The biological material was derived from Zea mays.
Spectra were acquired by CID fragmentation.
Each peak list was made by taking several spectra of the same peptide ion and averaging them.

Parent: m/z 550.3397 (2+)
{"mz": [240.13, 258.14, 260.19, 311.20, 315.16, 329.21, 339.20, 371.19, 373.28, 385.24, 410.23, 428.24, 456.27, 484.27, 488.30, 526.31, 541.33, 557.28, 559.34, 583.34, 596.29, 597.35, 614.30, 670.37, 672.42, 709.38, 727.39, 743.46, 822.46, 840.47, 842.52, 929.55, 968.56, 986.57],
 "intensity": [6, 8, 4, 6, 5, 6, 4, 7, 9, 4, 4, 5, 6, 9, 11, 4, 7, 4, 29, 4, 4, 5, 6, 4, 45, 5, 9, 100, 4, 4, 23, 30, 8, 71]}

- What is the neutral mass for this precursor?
  1098.665 Da [(m/z − 1.00728) × 2].

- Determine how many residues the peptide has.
  The peptide is 11 residues long.

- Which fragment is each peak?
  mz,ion
260.19,y2 +LK
373.28,y3 +L
488.30,y4 +D
559.34,y5 +A
672.42,y6 +L
743.46,y7 +A
842.52,y8 +V
929.55,y9 +S
986.57,y10 +G
258.14,b3 +IGS
428.24,b5 +VA
541.33,b6 +L
727.39,b8 +AD
840.47,b9 +L
456.27,y9-H2O 2+
968.56,y10-H2O
240.13,b3-H2O
339.20,b4-H2O
410.23,b5-H2O
709.38,b8-H2O
822.46,b9-H2O
315.16,internal-GSVA
371.19,internal-ALAD

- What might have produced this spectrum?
  IGSVALADLLK
Estimated probability: 0.99

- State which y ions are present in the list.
  y2, y3, y4, y5, y6, y7, y8, y9 and y10.

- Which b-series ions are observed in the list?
  b3, b5, b6, b8 and b9.

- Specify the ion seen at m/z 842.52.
  The peak at m/z 842.52 is assigned to y8, which represents the last 8 residues (VALADLLK), charge 1+.